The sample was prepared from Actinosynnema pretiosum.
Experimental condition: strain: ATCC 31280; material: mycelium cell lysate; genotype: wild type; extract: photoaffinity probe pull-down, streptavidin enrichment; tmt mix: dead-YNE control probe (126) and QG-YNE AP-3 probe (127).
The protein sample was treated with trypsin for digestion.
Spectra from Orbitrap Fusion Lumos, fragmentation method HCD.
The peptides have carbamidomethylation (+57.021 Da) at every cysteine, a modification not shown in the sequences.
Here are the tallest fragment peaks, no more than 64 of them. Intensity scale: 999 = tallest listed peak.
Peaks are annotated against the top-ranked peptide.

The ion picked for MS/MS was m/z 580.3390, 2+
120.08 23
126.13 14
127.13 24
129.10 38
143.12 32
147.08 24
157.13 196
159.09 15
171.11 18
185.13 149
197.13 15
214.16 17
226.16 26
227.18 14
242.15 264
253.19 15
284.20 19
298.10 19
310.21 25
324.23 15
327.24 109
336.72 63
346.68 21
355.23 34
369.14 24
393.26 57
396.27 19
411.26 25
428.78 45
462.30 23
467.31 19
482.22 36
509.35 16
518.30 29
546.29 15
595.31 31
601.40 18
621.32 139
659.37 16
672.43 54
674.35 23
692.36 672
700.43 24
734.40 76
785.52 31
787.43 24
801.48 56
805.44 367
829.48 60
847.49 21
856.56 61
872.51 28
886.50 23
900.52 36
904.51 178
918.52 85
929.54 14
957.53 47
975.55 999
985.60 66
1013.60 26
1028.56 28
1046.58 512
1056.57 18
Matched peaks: 147.08 is y2+ +GA, 298.10 is y3+ +E(na), 369.14 is y4+ +A, 482.22 is y5+ +L, 595.31 is y6+ +L, 692.36 is y7+ +P, 805.44 is y8+ +L, 918.52 is y9+ +L, 975.55 is y10+ +G, 1046.58 is y11+ +A, 185.13 is b2+ +LA, 242.15 is b3+ +G, 355.23 is b4+ +L, 1013.60 is b10+, 674.35 is y7-H2O+, 787.43 is y8-H2O+, 900.52 is y9-H2O+, 957.53 is y10-H2O+, 157.13 is a2+, 214.16 is a3+, 327.24 is a4+, 985.60 is a10+, 143.12 is int. GL-CO, 171.11 is int. GL, 227.18 is int. LL, 284.20 is int. GLL, 324.23 is int. LLP, 546.29 is int. PLLAE(na)
Top hit: LAGLLPLLAEGA and a sodium ion in place of a proton (+21.982 Da), position not fixed by the fragments
Est. probability: 0.90
Other contenders: none
Observed mass: 1158.663 Da